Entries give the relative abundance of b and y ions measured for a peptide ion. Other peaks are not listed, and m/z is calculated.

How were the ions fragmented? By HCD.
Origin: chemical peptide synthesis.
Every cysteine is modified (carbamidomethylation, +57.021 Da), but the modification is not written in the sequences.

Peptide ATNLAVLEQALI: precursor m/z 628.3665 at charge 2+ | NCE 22
1011.547	999 b10
570.325	851 b6
686.408	639 y6
471.256	562 b5
132.102	559 y1
245.186	427 y2
683.409	224 b7
1124.631	214 b11
785.477	197 y7
444.282	180 y4
940.510	165 b9
400.219	160 b4
573.324	134 y5

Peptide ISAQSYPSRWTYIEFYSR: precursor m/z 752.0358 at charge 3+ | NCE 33
927.944	999 y14^2
802.896	849 y12^2
1071.008	809 y17^2
1027.492	566 y16^2
991.973	391 y15^2
884.428	374 y13^2
201.123	234 b2
572.283	222 y4
701.325	203 y5
814.409	130 y6
977.473	124 y7
175.119	82 y1
1264.600	62 y9
1078.520	53 y8
425.214	47 y3
400.219	34 b4
754.370	33 y11^2
262.151	30 y2
1277.627	20 b11
487.251	17 b5
710.854	11 y10^2
272.160	10 b3

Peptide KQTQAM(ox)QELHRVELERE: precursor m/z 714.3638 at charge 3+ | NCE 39
304.162	999 y2
546.288	786 y4
590.825	783 y9^2
148.060	776 y1
257.161	676 b2
774.399	655 y6
719.376	483 y11^2
675.331	457 y5
534.283	389 y8^2
942.965	283 y15^2
433.204	278 y3
892.441	247 y14^2
655.347	236 y10^2
358.208	194 b3
828.412	192 y13^2

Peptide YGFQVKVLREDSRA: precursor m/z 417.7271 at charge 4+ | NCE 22
502.279	999 y13^3
483.272	167 y12^3
586.841	56 y10^2
650.870	35 y11^2
537.307	33 y9^2
473.259	29 y8^2
434.249	21 y11^3
221.092	17 b2
333.188	16 y3
423.725	9 y7^2
496.219	3 b4
445.907	3 b11^3
391.563	2 y10^3
448.215	2 y4
595.287	2 b5
358.540	2 y9^3

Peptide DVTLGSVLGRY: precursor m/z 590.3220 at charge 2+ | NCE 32
751.410	999 y7
864.494	263 y8
965.541	263 y9
316.150	239 b3
215.103	225 b2
694.388	184 y6
508.288	167 y4
395.204	129 y3
607.356	103 y5
182.081	18 y1
486.256	15 b5
429.234	12 b4
338.182	11 y2
998.563	9 b10
573.288	8 b6
483.274	6 y9^2
432.751	5 y8^2

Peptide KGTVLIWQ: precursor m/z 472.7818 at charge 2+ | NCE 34
147.076	999 y1
612.408	570 b6
333.156	423 y2
499.324	353 b5
798.487	141 b7
386.240	135 b4
287.171	57 b3
186.124	36 b2
399.747	14 b7^2
446.240	9 y3
559.324	4 y4

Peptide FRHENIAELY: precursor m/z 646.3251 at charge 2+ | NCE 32
997.485	999 b8
499.246	871 b8^2
434.725	688 b7^2
399.206	643 b6^2
342.664	475 b5^2
868.442	385 b7
684.321	356 b5
182.081	319 y1
295.165	315 y2
797.405	262 b6
1110.569	100 b9
570.278	91 b4
555.788	89 b9^2
304.177	59 b2
441.236	43 b3
851.415	27 y7
424.208	16 y3

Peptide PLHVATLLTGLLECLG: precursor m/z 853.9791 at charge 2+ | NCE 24
759.921	999 b14^2
349.154	849 y3
1116.678	781 b11
1358.804	640 b13
845.524	559 b8
679.906	554 b13^2
615.384	546 b12^2
1229.762	497 b12
816.463	452 b15^2
558.842	440 b11^2
946.572	354 b9
502.300	351 b10^2
732.440	330 b7
1003.594	293 b10
478.197	279 y4
189.123	239 y2
591.281	236 y5
862.434	220 y8
518.309	165 b5
447.271	150 b4
619.356	133 b6
211.144	122 b2
975.518	94 y9
348.203	91 b3
1518.835	87 b14
761.386	75 y7

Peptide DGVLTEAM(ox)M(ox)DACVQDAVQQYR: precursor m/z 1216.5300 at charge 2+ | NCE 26
594.299	999 y4
1007.490	626 y8
466.241	476 y3
1266.590	416 y10
338.182	415 y2
879.432	389 y7
764.405	339 y6
1106.559	313 y9
693.368	286 y5
272.124	279 b3
175.119	248 y1
1452.654	211 y12
1337.627	192 y11
686.336	148 b7
1817.761	136 y15
1024.430	136 y17^2
1746.724	129 y14
1080.972	120 y18^2
1166.470	119 b11
1599.689	116 y13
615.298	115 b6
385.208	103 b4
1095.433	94 b10
486.256	93 b5
1326.501	86 b12
980.406	79 b9
1838.760	74 b17
833.371	67 b8
1425.569	66 b13
973.906	51 y16^2
909.384	46 y15^2